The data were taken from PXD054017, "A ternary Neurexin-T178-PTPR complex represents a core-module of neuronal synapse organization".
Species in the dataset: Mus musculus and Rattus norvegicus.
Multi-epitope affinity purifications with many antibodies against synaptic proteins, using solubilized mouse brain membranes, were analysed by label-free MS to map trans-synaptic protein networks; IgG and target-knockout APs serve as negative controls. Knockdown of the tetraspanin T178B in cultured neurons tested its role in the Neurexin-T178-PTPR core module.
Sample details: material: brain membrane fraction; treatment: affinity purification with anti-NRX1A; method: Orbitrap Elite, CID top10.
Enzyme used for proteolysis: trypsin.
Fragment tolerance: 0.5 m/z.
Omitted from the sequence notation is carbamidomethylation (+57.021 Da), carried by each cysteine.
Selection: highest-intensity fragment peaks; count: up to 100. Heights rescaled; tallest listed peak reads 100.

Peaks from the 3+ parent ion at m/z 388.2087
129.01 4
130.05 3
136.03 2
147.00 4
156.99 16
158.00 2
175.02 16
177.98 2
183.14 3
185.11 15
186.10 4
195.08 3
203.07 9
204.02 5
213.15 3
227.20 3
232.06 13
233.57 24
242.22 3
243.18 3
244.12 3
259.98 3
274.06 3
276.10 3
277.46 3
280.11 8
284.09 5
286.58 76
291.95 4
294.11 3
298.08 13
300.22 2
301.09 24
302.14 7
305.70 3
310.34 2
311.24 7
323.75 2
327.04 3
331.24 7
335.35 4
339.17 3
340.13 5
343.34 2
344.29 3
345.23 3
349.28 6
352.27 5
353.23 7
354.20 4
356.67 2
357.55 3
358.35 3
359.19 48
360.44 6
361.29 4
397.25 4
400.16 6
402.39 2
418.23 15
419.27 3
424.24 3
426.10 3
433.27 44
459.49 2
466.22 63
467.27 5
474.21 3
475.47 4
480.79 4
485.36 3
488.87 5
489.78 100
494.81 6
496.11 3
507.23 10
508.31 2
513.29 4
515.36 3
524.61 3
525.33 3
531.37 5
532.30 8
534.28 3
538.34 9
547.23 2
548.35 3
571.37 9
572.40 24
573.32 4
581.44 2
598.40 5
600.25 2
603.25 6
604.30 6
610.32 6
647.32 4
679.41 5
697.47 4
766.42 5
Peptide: SPLVYHPGHR 99%
Calculated mass: 1161.6043 Da
Bonds covered: 7 of 9
Measured neutral mass: 1161.604 Da
Interpreted peaks: 136.03 = imm. Y, 156.99 = a2 or y1-H2O, 175.02 = y1, 185.11 = b2, 233.57 = y4++, 298.08 = b3, 359.19 = y9+++, 397.25 = b4, 433.27 = y7++, 466.22 = y4, 467.27 = y4 M+1, 489.78 = y8++, 538.34 = y9++, 603.25 = y5